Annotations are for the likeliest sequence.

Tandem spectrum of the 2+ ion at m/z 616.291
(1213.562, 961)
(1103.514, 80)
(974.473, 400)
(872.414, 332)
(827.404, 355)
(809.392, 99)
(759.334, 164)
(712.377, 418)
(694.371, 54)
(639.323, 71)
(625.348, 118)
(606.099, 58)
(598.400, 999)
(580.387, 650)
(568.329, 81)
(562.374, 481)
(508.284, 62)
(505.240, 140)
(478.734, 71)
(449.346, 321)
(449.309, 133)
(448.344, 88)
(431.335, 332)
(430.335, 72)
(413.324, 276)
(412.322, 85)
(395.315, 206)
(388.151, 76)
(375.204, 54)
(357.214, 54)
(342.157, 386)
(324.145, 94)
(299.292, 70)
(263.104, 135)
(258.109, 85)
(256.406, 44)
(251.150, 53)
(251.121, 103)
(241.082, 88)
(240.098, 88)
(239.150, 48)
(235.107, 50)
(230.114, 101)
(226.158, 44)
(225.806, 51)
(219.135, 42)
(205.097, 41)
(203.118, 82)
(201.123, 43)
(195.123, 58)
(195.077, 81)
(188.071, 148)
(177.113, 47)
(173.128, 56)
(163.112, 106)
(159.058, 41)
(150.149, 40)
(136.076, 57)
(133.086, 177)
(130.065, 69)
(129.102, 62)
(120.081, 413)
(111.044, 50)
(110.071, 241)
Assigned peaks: [(205.097, "y1 +W"), (342.157, "y2 +H"), (568.329, "y4 +LL"), (625.348, "y5 +G"), (712.377, "y6 +S"), (827.404, "y7 +D"), (974.473, "y8 +F"), (1103.514, "y9 +E"), (258.109, "b2 +QE"), (324.145, "y2-H2O"), (694.371, "y6-H2O"), (809.392, "y7-H2O"), (478.734, "y8-H2O++"), (240.098, "b2-H2O"), (241.082, "b2-NH3"), (388.151, "b3-NH3"), (759.334, "b7-H2O"), (872.414, "b8-H2O"), (505.240, "b9-H2O++"), (230.114, "a2"), (110.071, "imm H"), (120.081, "imm F")]
Suggested sequence: QEFDSGLLHW (prob. 99%)
Mods: none; Calculated mass: 1230.5669 Da; Bonds covered: 8 of 9; Protein: AT-rich interactive domain-containing protein 1A (ARID1A, O14497); Residues: 1835-1844

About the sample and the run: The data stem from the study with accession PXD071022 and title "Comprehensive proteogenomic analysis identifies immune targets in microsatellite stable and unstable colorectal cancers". Sample: Homo sapiens. Experimental condition: material: primary tumor tissue (colon); clinical group: colorectal adenocarcinoma; extract: HLA class I peptides (W6/32 immunoprecipitation). The experiment did not involve protease digestion of the sample. Recorded on Orbitrap Ascend.